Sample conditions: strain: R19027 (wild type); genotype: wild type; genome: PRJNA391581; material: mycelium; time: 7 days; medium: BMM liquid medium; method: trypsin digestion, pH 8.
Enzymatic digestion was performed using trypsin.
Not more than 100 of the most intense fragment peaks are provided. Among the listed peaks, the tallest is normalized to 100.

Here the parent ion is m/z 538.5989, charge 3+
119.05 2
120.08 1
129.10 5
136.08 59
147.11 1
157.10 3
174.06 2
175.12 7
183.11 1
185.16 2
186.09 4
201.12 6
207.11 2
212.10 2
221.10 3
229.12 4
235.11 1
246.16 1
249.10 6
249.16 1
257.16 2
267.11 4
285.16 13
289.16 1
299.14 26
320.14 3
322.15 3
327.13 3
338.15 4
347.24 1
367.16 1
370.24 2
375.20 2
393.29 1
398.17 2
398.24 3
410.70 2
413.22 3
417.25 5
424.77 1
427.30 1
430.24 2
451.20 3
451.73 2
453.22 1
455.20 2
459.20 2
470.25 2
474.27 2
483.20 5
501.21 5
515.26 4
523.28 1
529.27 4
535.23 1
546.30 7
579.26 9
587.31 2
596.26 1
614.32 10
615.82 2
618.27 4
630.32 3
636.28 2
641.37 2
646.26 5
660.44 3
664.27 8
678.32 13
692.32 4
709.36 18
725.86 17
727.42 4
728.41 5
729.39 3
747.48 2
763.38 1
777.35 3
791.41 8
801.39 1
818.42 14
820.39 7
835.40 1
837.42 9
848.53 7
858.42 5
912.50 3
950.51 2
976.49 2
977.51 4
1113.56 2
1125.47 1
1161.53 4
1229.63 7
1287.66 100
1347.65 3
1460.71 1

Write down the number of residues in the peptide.
It has 15 residues.

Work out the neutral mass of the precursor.
1612.775 Da, from (m/z − 1.00728) × 3.

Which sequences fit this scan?
YYGGGAARPYQPGTR 0.99

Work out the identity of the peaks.
| m/z | ion |
|---|---|
| 136.08 | immonium Y |
| 175.12 | y1+ |
| 186.09 | GGA internal |
| 207.11 | y4-NH3++ |
| 299.14 | a2+ |
| 327.13 | b2+ |
| 413.22 | y4-NH3+ |
| 430.24 | y4+ |
| 523.28 | y9++ |
| 587.31 | y11++ |
| 615.82 | y12++ |
| 725.86 | y14++ |
| 801.39 | y7-NH3+ |
| 818.42 | y7+ |
| 1287.66 | y13+ |
Probably co-isolated: VGQIVQEM[Oxidation]R [z=2] - b2+ 157.10, b3+ 285.16, b4+ 398.24, y3+ 451.20, y4+ 579.26, y5+ 678.32, y6+ 791.41, y8+ 976.49